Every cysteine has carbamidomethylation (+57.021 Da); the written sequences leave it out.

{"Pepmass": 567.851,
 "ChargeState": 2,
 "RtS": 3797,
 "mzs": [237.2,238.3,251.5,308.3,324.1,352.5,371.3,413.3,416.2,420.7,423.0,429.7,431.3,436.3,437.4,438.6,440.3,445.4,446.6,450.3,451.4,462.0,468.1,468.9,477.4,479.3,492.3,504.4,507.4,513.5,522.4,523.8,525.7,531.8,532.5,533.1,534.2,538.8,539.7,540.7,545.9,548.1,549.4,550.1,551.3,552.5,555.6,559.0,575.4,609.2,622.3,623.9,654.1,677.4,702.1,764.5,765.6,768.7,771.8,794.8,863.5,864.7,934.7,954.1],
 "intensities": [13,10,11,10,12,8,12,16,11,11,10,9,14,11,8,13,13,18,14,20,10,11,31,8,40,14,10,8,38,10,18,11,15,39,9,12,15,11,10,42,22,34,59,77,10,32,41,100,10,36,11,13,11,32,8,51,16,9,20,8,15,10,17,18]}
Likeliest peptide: SLAVSGLGVIGR[Label:13C(6)], 99%
PTMs: a heavy SILAC label on R12
Theoretical neutral mass: 1133.6864 Da
Matched intensity: 25%
Backbone bonds with an ion: 6 of 11
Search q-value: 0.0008
Source protein: DNA topoisomerase 2-beta (Top2b, Q64511)
Protein positions: 476-487
Taxon: Mus musculus
Order not shown by the fragments: S1-L2, G6-L7, V9-R12
Annotated peaks:
b4	371.3
y4	450.3
y10²⁺	468.1
y5	507.4
parent-H2O²⁺	559.0
y7	677.4
y8	764.5
y8 13C	765.6
y9	863.5

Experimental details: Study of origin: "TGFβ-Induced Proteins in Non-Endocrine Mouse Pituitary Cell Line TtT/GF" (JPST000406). Sample species: Mus musculus. Sample conditions: strain: TtT/GF; material: cultured cells; silac mix: vehicle (light) and SB431542 TGFβ receptor I inhibitor (heavy); fraction: fraction 20. The proteins underwent trypsin digestion. For these measurements the instrument was LTQ Orbitrap. Expect fragment mass errors of up to 0.5 m/z.